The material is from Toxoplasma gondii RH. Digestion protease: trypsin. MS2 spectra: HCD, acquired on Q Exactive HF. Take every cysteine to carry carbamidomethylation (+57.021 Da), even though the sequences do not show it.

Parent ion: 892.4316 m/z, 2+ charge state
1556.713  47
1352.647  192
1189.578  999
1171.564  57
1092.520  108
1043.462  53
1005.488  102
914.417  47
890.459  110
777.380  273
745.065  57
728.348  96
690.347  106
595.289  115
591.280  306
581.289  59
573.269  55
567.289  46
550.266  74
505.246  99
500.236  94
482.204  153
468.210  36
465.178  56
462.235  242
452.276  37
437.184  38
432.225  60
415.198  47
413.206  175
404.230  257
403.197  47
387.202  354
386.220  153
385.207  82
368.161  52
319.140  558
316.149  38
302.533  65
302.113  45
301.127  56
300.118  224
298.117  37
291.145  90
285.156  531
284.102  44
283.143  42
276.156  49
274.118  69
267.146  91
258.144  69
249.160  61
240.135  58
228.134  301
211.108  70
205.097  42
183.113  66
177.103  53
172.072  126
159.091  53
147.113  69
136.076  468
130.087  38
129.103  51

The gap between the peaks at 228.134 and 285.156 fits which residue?
Subtraction gives 57.022, which matches the residue mass of glycine (G) (57.021).

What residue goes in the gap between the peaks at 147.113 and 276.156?
The gap amounts to 129.043; the matching residue is glutamate (E) at residue mass 129.043.

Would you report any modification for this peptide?
No, none.

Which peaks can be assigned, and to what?
147.11 y1 +K; 276.16 y2 +E; 462.24 y3 +W; 591.28 y4 +E; 690.35 y5 +V; 777.38 y6 +S; 890.46 y7 +I; 1005.49 y8 +D; 1092.52 y9 +S; 1189.58 y10 +P; 1352.65 y11 +Y; 1556.71 y13 +GF; 228.13 b2 +IN; 285.16 b3 +G; 432.23 b4 +F; 595.29 b5 +Y; 129.10 y1-H2O; 130.09 y1-NH3; 258.14 y2-H2O; 573.27 y4-H2O; 1171.56 y10-H2O; 211.11 b2-NH3; 267.15 b3-H2O; 415.20 b4-NH3; 404.23 a4; 172.07 internal NG; 177.10 internal GF-CO; 205.10 internal GF; 300.12 internal PSD; 316.15 internal SDI; 319.14 internal NGF; 368.16 internal GFY; 413.21 internal PSDI; 482.20 internal NGFY; 500.24 internal PSDIS; 136.08 imm. Y; 159.09 imm. W

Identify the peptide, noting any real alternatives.
#1 INGFYPSDISVEWEK: high

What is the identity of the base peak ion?
Identity of m/z 1189.578: y10 - the last 10 residues (PSDISVEWEK), charge 1+.

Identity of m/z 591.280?
The signal at m/z 591.280 corresponds to y4, namely the last 4 residues (EWEK), charge 1+.